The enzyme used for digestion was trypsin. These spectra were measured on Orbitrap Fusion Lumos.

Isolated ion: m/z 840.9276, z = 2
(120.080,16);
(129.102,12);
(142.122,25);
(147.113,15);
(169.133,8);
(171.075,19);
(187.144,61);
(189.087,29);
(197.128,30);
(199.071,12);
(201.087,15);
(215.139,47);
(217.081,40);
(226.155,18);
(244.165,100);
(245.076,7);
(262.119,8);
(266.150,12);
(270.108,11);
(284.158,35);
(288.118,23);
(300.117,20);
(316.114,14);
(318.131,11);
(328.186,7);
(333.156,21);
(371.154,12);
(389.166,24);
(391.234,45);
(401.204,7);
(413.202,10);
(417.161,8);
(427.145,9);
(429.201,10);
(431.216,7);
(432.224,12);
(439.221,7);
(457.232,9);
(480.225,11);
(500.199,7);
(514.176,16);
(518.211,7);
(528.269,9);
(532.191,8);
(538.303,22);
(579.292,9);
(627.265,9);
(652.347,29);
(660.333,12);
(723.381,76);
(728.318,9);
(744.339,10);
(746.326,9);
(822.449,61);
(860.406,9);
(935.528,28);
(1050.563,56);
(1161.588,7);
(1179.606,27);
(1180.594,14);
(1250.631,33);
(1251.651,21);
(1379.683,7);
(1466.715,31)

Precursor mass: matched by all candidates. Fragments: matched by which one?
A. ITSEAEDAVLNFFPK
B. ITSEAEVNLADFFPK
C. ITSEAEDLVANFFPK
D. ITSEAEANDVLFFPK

C: ITSEAEDLVANFFPK. Matched b and y ions by option: 14 for A, 11 for B, 16 for C and 11 for D.

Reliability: very high
Assignments: 147.11 = y1; 244.17 = y2; 391.23 = y3; 538.30 = y4; 652.35 = y5; 723.38 = y6; 822.45 = y7; 935.53 = y8; 1050.56 = y9; 1179.61 = y10; 1250.63 = y11; 1379.68 = y12; 1466.72 = y13; 215.14 = b2; 431.22 = b4; 746.33 = b7; 129.10 = y1-H2O; 226.16 = y2-H2O; 1161.59 = y10-H2O; 197.13 = b2-H2O; 284.16 = b3-H2O; 413.20 = b4-H2O; 728.32 = b7-H2O; 187.14 = a2; 171.08 = internal TS-H2O; 189.09 = internal TS; 199.07 = internal SE-H2O; 201.09 = internal EA; 217.08 = internal SE; 245.08 = internal ED; 262.12 = internal NF; 270.11 = internal SEA-H2O; 288.12 = internal SEA; 300.12 = internal TSE-H2O; 316.11 = internal AED; 318.13 = internal TSE; 328.19 = internal DLV; 333.16 = internal ANF; 389.17 = internal TSEA; 417.16 = internal SEAE; 432.22 = internal VANF; 457.23 = internal EDLV; 480.23 = internal ANFF; 120.08 = Imm-F